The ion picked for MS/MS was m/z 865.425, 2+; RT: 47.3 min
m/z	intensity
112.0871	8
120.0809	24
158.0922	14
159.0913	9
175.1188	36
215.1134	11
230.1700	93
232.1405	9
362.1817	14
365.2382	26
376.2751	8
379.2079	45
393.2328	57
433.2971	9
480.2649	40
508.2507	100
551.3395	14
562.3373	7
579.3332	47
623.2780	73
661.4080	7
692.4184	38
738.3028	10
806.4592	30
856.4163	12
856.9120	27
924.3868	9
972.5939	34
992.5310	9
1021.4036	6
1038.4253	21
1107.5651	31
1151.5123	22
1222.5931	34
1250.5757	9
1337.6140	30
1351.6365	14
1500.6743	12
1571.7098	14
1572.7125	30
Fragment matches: 112.09 -> R-NH3 immonium | 120.08 -> F immonium | 158.09 -> y1-NH3 | 159.09 -> W immonium | 175.12 -> y1 | 215.11 -> y2-NH3 | 230.17 -> whole tag | 232.14 -> y2 | 362.18 -> y3-NH3 | 365.24 -> a1 | 379.21 -> y3 | 393.23 -> b1 | 480.26 -> b2 | 508.25 -> y4 | 551.34 -> a3 | 579.33 -> b3 | 623.28 -> y5 | 692.42 -> b4 | 738.30 -> y6 | 806.46 -> b5 | 856.42 -> prec-H2O++ | 856.91 -> prec-NH3++ | 924.39 -> y7 | 992.53 -> b6 | 1021.40 -> y8-NH3 | 1038.43 -> y8 | 1107.57 -> b7 | 1151.51 -> y9 | 1222.59 -> b8 | 1250.58 -> y10 | 1337.61 -> y11 | 1351.64 -> b9
Assignment: (tmt)-YSVLNWDDEFGR
Confidence: 99%
Mods: a TMT 6/10/11-plex tag on the N-terminus; Molecular formula: C76[13C]4H113N18[15N]O24; Protein match: UDP-N-acetylmuramoyl-L-alanyl-D-glutamate--2,6-diaminopimelate ligase (murE, A0ABX6NE43); Neutral mass: 1728.835 Da

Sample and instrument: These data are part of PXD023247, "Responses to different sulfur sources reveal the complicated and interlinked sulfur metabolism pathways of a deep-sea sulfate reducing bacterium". Organism of origin: Oceanidesulfovibrio marinus. Conditions of this sample: run type: fraction series; strain: CS1; material: cells. Peptides were produced with trypsin as the protease. Instrument and fragmentation method: Q Exactive Plus, HCD.